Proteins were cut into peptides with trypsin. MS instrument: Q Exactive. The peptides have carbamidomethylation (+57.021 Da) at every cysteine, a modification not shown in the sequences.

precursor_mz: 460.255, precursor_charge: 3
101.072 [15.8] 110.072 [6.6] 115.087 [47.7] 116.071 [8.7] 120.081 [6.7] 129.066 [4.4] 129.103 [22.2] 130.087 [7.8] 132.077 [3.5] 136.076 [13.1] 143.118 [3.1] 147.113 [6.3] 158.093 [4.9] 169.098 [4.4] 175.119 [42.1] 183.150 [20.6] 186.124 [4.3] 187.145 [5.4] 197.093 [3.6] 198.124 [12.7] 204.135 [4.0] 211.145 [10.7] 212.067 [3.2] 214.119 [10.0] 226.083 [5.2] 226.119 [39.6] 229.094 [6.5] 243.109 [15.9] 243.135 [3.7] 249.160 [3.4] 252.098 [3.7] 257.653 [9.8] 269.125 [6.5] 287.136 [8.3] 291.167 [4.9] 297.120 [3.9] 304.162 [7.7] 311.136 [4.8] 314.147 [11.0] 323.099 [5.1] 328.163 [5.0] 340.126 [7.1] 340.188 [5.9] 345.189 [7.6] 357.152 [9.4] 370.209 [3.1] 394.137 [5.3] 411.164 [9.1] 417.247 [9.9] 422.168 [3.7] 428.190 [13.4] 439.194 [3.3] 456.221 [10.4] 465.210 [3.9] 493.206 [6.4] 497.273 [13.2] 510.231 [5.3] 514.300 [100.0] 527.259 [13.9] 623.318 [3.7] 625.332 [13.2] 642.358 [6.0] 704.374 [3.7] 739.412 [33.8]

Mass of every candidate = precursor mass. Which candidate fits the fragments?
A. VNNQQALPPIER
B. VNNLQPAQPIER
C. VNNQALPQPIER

C (VNNQALPQPIER). Matched b and y ions: 8 for A, 8 for B and 12 for C.

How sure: very high, 99%
Fragment ions:
- 175.12: y1
- 304.16: y2
- 417.25: y3
- 514.30: y4
- 257.65: y4^2
- 642.36: y5
- 739.41: y6
- 370.21: y6^2
- 214.12: b2
- 328.16: b3
- 456.22: b4
- 527.26: b5
- 158.09: y1-NH3
- 287.14: y2-NH3
- 497.27: y4-NH3
- 625.33: y5-NH3
- 197.09: b2-NH3
- 311.14: b3-NH3
- 439.19: b4-NH3
- 510.23: b5-NH3
- 623.32: b6-NH3
- 186.12: a2
- 183.15: int(LP-CO)
- 198.12: int(PQ-CO)
- 211.15: int(LP)
- 226.12: int(PQ)
- 229.09: int(NN)
- 243.11: int(NQ)
- 243.14: int(IE)
- 314.15: int(NQA)
- 340.19: int(PIE)
- 357.15: int(NNQ)
- 428.19: int(NNQA)
- 101.07: imm Q